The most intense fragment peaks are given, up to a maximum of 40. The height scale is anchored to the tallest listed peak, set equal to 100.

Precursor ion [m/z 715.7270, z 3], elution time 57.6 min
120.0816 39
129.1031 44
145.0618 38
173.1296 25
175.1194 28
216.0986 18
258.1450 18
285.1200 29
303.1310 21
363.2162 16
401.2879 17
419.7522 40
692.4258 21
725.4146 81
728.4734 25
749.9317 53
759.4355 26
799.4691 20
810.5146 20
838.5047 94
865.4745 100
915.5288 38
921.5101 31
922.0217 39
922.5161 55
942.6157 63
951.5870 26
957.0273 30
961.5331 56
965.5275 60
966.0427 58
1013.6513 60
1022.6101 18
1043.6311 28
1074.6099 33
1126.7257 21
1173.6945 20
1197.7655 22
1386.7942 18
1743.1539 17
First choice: SGASIDDTELIKGVLVDKER
Assignment confidence: probable
Modified residues: none; Molecular formula: C91H157N25O34; Calculated mass: 2144.1325 Da; Bonds covered: 9 of 19; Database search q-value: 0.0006; Measured neutral mass: 2144.159 Da; Order not shown by the fragments: S1-G2, D6-I11, G13-V14, L15-K18
Assignments:
145.06	b2
175.12	y1
216.10	b3
285.12	b4-H2O
303.13	b4
759.44	y6
865.47	y15 2+
915.53	y8
921.51	b18 2+
922.02	y16 2+
922.52	y16 2+ isotope
957.03	y17-NH3 2+
965.53	y17 2+
1043.63	y9
Probable second peptide in the scan: MQRPLVIIAEDVDGEALATLVVNKLR (4+), giving b6 725.41, b7 838.50, y8 942.62, b8 951.59, y9 1013.65, y11 1197.77

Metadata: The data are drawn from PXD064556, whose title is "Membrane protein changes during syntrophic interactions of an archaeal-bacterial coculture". The study covers Nitratidesulfovibrio vulgaris str. Hildenborough and Methanococcus maripaludis S2. Sample conditions: material: whole cells; medium: CCMA medium, anaerobic, 37 °C; time: stationary phase. Protease used: trypsin. The spectra come from Orbitrap Exploris 480, and fragmentation was by HCD.